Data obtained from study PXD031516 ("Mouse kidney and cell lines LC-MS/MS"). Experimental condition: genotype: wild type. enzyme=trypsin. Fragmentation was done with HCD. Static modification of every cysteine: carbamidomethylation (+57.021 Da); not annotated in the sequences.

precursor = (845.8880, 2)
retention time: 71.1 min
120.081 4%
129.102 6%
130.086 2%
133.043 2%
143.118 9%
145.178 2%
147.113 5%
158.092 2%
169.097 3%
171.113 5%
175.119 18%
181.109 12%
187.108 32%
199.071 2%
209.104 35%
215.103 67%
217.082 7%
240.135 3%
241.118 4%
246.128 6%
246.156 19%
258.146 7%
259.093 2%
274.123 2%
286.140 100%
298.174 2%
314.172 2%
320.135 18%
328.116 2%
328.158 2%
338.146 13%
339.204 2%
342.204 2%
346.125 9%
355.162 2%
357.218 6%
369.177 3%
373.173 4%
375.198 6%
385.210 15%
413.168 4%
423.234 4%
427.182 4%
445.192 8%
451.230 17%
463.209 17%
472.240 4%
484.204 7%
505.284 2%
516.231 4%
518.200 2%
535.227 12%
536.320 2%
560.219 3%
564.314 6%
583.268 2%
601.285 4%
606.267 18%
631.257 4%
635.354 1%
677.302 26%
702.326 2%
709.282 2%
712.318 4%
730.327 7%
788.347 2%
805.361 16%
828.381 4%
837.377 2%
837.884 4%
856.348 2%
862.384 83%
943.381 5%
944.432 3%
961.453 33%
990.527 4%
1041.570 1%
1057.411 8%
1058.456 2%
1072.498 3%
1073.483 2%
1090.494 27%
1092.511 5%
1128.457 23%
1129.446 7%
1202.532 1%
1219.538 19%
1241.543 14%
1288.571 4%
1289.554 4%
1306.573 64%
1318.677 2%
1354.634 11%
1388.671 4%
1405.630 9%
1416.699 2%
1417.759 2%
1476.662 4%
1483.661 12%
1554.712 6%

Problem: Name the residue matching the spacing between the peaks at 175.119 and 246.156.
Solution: The gap is 71.037, which matches alanine (A), residue mass 71.037.

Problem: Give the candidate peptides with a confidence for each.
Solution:
#1 DVAVSEEVGQAACEAR: 99%

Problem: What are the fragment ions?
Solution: 133.04 = immonium C(cam) | 143.12 = int VA-CO | 158.09 = y1-NH3 | 171.11 = int VA | 175.12 = y1 | 187.11 = a2 | 199.07 = int SE-H2O | 215.10 = b2 | 217.08 = int SE | 246.16 = y2 | 258.15 = a3 | 259.09 = int EE | 286.14 = b3 | 328.12 = int SEE-H2O | 346.13 = int SEE | 375.20 = y3 | 385.21 = b4 | 445.19 = int VSEE | 472.24 = b5 | 518.20 = y4-NH3 | 535.23 = y4 | 583.27 = b6-H2O | 601.29 = b6 | 606.27 = y5 | 677.30 = y6 | 702.33 = a7 | 712.32 = b7-H2O | 730.33 = b7 | 805.36 = y7 | 837.38 = precursor-NH3++ | 837.88 = precursor-NH3++ isotope | 862.38 = y8 | 944.43 = y9-NH3 | 961.45 = y9 | 1090.49 = y10 | 1219.54 = y11 | 1289.55 = y12-NH3 | 1306.57 = y12 | 1405.63 = y13 | 1476.66 = y14

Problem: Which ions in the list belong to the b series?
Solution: b2, b3, b4, b5, b6 and b7.

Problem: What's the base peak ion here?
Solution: That's b3 at m/z 286.140, in other words the first 3 residues (DVA), charge 1+.

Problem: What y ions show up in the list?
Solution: y1, y2, y3, y4, y5, y6, y7, y8, y9, y10, y11, y12, y13 and y14.